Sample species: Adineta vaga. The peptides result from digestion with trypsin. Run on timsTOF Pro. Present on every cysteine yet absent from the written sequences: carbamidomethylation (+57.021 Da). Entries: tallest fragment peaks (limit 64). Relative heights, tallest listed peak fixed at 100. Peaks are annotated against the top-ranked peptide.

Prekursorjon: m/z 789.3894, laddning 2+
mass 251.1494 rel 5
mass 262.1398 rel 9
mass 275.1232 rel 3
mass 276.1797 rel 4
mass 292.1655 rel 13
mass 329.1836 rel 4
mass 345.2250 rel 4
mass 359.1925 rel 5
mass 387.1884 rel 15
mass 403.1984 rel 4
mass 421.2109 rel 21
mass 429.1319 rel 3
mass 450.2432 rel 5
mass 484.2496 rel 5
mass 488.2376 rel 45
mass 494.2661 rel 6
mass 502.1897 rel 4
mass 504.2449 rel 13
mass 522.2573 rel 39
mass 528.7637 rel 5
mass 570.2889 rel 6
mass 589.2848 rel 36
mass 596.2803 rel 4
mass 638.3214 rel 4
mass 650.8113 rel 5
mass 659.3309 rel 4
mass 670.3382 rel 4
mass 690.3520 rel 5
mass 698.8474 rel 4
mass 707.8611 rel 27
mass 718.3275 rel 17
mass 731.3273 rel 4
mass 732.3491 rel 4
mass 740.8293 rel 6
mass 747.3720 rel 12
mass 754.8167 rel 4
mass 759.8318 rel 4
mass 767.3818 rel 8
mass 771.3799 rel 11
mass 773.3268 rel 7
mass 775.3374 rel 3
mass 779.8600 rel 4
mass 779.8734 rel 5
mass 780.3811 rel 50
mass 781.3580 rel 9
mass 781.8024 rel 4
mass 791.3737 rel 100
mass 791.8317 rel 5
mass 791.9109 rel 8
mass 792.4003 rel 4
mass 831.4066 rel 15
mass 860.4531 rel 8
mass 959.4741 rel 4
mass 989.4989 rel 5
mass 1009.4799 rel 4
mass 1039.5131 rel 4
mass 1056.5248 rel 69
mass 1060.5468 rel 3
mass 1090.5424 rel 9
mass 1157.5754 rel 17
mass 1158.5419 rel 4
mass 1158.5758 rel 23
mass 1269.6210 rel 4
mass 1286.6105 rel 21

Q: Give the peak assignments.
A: y2 = 262.14, y4 = 488.24, y5 = 589.28, y6 = 718.33, y7 = 831.41, y8 = 959.47, y9 = 1056.52, y9++ = 528.76, y10 = 1157.58, y11 = 1286.61, y12++ = 707.86, b2 = 292.17, b3 = 421.21, b4 = 522.26, b6 = 747.37, b7 = 860.45, b8 = 989.50, b9 = 1090.54, y9-NH3 = 1039.51, y10-H2O++ = 570.29, y12-H2O++ = 698.85, b3-H2O = 403.20, b4-H2O = 504.24, a4 = 494.27, prec-H2O++ = 780.38, KET internal = 359.19, y10 M+1 = 1158.58

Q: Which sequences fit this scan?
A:
1. YKETPQLETPEDK | confident, 99%

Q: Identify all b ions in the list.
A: b2, b3, b4, b6, b7, b8 and b9.